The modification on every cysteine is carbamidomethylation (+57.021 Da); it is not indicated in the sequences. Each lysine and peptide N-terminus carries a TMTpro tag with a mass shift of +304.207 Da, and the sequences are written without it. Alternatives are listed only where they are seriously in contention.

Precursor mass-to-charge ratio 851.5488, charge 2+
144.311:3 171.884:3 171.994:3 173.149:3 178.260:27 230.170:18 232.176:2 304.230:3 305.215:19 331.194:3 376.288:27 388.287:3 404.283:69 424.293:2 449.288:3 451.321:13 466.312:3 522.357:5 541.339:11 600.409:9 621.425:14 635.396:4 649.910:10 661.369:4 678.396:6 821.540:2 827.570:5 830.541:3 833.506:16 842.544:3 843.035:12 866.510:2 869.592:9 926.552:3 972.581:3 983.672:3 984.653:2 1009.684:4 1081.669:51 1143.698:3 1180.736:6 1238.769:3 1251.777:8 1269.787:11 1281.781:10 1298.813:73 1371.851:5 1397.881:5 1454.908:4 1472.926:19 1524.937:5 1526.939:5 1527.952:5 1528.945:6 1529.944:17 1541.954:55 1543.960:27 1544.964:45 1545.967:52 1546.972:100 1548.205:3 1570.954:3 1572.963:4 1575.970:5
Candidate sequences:
- VPVIRPDVAK (0.99)
Elemental formula: C66[13C]14H138N16[15N]4O19
Theoretical neutral mass: 1701.0798 Da
Error: +1.9 ppm
Share of listed intensity explained: 44%
Bonds covered: 6 of 9
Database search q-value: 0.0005
From protein: Propionyl-CoA carboxylase alpha chain, mitochondrial (Pcca, Q91ZA3)
Taxon: Mus musculus
Peak annotations: {"451.321": "y1", "522.357": "y2", "621.425": "y3", "833.506": "y5", "1298.813": "y9", "649.910": "y9^2", "404.283": "b1", "600.409": "b3", "869.592": "b5", "1081.669": "b7", "541.339": "b7^2", "1180.736": "b8", "1251.777": "b9", "972.581": "y6-NH3", "1281.781": "y9-NH3", "376.288": "a1", "842.544": "parent-H2O^2", "843.035": "parent-NH3^2", "466.312": "int(PVIR)", "678.396": "int(PVIRPD)", "305.215": "whole tag"}

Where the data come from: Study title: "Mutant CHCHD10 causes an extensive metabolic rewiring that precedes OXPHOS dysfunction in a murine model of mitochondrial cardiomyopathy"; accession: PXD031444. Sample from Mus musculus. Recorded for this sample: material: heart. The enzyme used for digestion was trypsin. The instrument was Orbitrap Fusion Lumos, and the fragmentation method was HCD.